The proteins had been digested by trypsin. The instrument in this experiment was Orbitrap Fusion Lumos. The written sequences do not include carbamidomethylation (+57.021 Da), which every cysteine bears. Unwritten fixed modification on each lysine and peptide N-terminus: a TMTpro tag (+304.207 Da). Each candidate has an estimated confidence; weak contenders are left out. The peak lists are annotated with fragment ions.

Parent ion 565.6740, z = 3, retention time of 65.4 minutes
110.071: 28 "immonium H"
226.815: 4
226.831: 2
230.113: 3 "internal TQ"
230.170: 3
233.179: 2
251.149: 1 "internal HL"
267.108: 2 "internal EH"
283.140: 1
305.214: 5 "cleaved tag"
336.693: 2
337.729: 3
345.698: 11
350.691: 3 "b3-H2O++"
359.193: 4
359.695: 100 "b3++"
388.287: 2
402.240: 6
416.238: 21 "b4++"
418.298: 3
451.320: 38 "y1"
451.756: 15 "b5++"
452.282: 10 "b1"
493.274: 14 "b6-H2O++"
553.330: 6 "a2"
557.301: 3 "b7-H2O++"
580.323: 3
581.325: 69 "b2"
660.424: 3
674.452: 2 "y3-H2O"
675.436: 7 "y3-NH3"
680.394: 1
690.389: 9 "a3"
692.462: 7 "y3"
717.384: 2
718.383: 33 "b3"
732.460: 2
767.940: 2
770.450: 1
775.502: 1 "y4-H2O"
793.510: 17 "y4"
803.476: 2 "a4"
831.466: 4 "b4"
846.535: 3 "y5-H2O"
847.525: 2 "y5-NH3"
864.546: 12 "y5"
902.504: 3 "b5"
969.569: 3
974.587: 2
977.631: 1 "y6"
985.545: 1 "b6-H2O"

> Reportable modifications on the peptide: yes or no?
No, none to report.

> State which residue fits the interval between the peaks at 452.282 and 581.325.
The difference is 129.043, which corresponds to glutamate (E), residue mass 129.043.

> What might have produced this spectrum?
  FEHLATQLK | 0.99

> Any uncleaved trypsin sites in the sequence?
No site was missed.

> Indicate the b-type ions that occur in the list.
b1, b2, b3, b4 and b5.

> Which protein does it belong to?
Uncharacterized protein (Bd3697, Q6MH60), residues 46 to 54.

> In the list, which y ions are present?
y1, y3, y4, y5 and y6.